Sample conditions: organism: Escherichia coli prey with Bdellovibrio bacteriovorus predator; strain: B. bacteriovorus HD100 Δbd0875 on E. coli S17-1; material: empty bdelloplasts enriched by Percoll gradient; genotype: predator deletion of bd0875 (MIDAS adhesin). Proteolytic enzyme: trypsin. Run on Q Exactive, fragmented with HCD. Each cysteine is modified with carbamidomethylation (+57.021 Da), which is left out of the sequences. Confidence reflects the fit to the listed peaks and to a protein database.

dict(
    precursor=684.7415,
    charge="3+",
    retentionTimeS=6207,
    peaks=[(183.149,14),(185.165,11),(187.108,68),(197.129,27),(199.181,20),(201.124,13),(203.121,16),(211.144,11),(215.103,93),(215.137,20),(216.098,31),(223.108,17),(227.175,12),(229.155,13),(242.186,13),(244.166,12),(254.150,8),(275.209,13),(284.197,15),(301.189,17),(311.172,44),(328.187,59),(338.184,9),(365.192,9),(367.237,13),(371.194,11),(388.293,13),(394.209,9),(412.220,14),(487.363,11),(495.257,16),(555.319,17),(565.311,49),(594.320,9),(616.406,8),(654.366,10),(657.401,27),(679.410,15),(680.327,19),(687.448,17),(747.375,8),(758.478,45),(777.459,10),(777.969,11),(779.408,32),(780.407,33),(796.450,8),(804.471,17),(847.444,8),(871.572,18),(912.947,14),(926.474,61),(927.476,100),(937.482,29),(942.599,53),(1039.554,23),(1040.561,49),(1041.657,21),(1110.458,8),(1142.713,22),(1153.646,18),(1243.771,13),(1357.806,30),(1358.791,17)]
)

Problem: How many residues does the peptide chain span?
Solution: 20 amino acid residues.

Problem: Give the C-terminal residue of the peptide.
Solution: K (lysine).

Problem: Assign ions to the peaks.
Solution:
275.209 y2
284.197 b3
311.172 int NPV
367.237 b4-18
371.194 int AAEV
388.293 y3
412.220 int TNPV
487.363 y4
616.406 y5
679.410 y13^2+
687.448 y6
758.478 y7
777.459 y15^2+
871.572 y8
942.599 y9
1041.657 y10
1142.713 y11
1243.771 y12
1357.806 y13

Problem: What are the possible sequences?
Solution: GIITNPVNTTVAIAAEVLKK - very strong

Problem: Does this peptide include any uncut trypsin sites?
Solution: 1, namely after K19.